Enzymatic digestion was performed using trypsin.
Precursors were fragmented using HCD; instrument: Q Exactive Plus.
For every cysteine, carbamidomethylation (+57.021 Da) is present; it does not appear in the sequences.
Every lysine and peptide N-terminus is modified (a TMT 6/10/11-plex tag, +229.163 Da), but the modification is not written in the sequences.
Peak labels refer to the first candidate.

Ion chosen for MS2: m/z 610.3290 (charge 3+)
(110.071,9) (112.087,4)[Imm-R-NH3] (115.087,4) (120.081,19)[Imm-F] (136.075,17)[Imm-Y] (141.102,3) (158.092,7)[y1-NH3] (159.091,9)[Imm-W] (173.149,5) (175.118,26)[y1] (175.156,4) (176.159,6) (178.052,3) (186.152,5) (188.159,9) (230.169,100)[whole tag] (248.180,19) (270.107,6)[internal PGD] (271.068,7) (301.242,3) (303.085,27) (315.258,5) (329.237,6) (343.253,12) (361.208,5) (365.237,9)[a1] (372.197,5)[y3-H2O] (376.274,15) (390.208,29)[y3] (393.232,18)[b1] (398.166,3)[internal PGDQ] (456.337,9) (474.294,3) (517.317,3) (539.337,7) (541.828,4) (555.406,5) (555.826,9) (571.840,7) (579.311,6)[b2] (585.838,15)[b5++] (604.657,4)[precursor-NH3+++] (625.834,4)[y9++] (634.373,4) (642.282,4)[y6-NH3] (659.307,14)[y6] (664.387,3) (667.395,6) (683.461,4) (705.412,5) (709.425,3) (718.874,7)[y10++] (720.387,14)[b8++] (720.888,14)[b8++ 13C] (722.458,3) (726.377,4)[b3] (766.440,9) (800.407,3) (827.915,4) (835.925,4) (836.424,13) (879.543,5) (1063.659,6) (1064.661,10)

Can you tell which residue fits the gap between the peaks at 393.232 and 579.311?
Gap: 186.079 | Match: tryptophan (W) | Residue mass: 186.079

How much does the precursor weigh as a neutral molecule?
1827.965 Da, calculated as (m/z − 1.00728) × 3.

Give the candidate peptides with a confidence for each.
YWFSKPGDQSR
Posterior probability: 0.99

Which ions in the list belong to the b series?
b1, b2, b3, b5 and b8.

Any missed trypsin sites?
It has none.

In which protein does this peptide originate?
Lipase maturation factor 2 (Lmf2, Q8C3X8), residues 563 to 573.